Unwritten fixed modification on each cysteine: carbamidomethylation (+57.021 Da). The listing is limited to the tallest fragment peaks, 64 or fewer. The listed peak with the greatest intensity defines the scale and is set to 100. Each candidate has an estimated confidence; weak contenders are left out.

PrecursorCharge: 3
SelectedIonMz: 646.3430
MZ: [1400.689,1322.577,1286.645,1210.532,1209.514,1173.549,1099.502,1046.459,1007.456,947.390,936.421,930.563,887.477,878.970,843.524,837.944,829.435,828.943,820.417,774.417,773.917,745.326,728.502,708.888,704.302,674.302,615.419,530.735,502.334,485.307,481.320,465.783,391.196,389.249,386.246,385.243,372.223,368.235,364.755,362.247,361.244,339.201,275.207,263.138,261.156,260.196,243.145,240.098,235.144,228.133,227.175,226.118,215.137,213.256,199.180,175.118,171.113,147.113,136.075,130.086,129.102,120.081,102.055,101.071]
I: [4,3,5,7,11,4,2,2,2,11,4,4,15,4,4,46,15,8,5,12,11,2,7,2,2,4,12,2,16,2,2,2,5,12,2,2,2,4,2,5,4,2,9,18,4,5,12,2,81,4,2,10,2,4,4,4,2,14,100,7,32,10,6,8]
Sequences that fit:
1. YVQMREEASDLLLNKK	firm
Intensity explained: 81% | Bonds covered: 12 of 15 | Taxon: Mus musculus | Measured neutral mass: 1936.007 Da | Stretches of unproven order: M4-E7
Interpreted peaks:
101.071  Q immonium
102.055  E immonium
129.102  y(1)-H2O
130.086  y(1)-NH3
136.075  Y immonium
147.113  y(1)
199.180  internal LL-CO
227.175  internal LL
228.133  internal VQ
235.144  a(2)
243.145  internal NK
263.138  b(2)
275.207  y(2)
364.755  y(6)^2
372.223  y(3)-NH3
389.249  y(3)
391.196  b(3)
465.783  y(8)^2
485.307  y(4)-NH3
502.334  y(4)
615.419  y(5)
728.502  y(6)
773.917  y(13)^2
774.417  y(13)^2 M+1
828.943  y(14)-H2O^2
829.435  y(14)-NH3^2
837.944  y(14)^2
843.524  y(7)
878.970  y(15)-NH3^2
887.477  y(15)^2
930.563  y(8)
936.421  b(7)
1007.456  b(8)
1209.514  b(10)

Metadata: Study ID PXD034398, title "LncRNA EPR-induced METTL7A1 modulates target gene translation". Sample: Mus musculus. Anti-FLAG immunoaffinity purification from lysates of NMuMG cells stably expressing FLAG-METTL7A1 or empty vector; proteins analysed by LC-MS/MS on a Q Exactive. Digested with trypsin. Note that the instrument was Q Exactive.